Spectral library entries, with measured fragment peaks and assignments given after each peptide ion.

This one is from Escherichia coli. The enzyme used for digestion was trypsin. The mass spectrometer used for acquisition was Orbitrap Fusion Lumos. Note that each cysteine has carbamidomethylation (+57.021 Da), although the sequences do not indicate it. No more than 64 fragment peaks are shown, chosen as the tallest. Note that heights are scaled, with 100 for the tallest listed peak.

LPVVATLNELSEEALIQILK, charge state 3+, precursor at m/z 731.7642
{159.092, 19}
{166.123, 15}
{178.286, 100}
{201.123, 34} <internal LS>
{213.160, 18}
{217.082, 17} <internal SE>
{260.197, 23} <y2>
{316.150, 18}
{355.234, 17} <internal LIQ>
{501.340, 28} <y4>
{614.423, 32} <y5>
{694.450, 17} <b7>
{727.506, 37} <y6>
{771.471, 14}
{798.544, 36} <y7>
{808.491, 21} <b8>
{927.589, 24} <y8>
{937.534, 31} <b9>
{957.523, 21}
{1056.629, 21} <y9>
{1143.659, 32} <y10>
Confidence in the match: confident, 98%

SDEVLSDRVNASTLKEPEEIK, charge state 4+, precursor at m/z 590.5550
{157.061, 57}
{175.071, 48} <a2>
{178.284, 14}
{178.289, 25}
{183.113, 11} <internal LS-H2O>
{185.165, 11} <internal VL-CO>
{201.123, 28} <internal LS>
{203.066, 96} <b2>
{203.071, 7}
{211.108, 8} <internal EV-H2O>
{213.160, 7} <internal VL>
{217.082, 9} <internal DE-CO>
{227.103, 9} <internal EP>
{229.118, 14} <internal EV>
{242.187, 10} <y2-H2O>
{245.077, 18} <internal DE>
{251.150, 8}
{260.197, 59} <y2>
{314.099, 11} <b3-H2O>
{332.109, 60} <b3>
{356.145, 22} <internal EPE>
{367.161, 8}
{385.172, 18}
{389.239, 9} <y3>
{431.177, 16} <b4>
{469.229, 9} <internal PEEI>
{493.282, 9} <y8++>
{538.633, 8} <y14+++>
{573.281, 8}
{587.321, 8} <y10++>
{605.986, 44} <y16+++>
{613.283, 11} <b6-H2O>
{615.335, 60} <y5>
{631.674, 8}
{637.003, 23}
{637.677, 11}
{643.681, 100} <y17+++>
{657.854, 11}
{660.683, 11}
{676.704, 50} <y18+++>
{707.712, 8}
{713.714, 23}
{719.718, 52} <y19+++>
{726.367, 29} <y6-H2O>
{744.377, 39} <y6>
{758.061, 15} <y20+++>
{771.402, 8}
{835.422, 18}
{835.924, 21}
{872.472, 42} <y7>
{884.956, 8}
{885.457, 11}
{892.469, 8}
{908.475, 27} <y16++>
{944.480, 22}
{949.479, 9}
{965.018, 34} <y17++>
{985.557, 12} <y8>
{1057.562, 17}
{1086.604, 13} <y9>
{1156.632, 10}
{1172.593, 8}
{1185.655, 8}
{1285.675, 10}
Confidence in the match: confident, 99%